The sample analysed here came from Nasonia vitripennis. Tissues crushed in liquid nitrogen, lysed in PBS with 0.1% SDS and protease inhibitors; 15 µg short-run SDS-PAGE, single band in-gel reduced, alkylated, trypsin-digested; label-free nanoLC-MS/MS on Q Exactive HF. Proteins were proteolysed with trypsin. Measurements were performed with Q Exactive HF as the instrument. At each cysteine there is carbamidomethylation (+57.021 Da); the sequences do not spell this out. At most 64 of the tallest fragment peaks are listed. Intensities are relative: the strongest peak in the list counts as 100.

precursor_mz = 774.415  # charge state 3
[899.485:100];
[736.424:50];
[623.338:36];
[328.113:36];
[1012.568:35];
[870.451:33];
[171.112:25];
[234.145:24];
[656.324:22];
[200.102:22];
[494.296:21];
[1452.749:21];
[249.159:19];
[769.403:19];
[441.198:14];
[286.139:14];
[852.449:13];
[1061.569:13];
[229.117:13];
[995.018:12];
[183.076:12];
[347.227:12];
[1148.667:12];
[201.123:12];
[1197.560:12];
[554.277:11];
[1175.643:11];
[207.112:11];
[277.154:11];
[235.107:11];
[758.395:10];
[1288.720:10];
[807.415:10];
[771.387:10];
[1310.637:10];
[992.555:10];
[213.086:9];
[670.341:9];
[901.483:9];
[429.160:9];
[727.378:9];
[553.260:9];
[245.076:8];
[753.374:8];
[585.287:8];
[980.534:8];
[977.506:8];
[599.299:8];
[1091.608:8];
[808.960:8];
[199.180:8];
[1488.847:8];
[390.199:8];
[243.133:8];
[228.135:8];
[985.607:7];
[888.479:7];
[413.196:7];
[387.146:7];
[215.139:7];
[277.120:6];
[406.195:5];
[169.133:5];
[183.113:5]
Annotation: 1175.64 [y10+], 1288.72 [y11+ +L], 1488.85 [y13+ +SL], 808.96 [y14++ +Q], 1061.57 [y18++], 200.10 [b2+ +AQ], 736.42 [y13-NH3++], 183.08 [b2-NH3+]
Possible peptides:
1. AQYNDLQSLLCATLQSVLRK (90%)
Matched intensity: 14%
Cleavages seen: 5 of 19
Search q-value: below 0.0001
Residues whose order the peaks leave open: A1-Q2, Y3-L6, S8-L9, C11-K20
Likely co-fragmented peptide: AVVGEEALTPDDLLYLEFLSK (3+, m/z 774.74): 171.11 [b2+], 234.15 [y2+], 347.23 [y3+], 494.30 [y4+], 585.29 [b6+], 623.34 [y5+], 656.32 [b7+], 769.40 [b8+], 870.45 [b9+], 899.49 [y7+], 1012.57 [y8+], 1197.56 [b12+], 1310.64 [b13+], 1452.75 [y12+]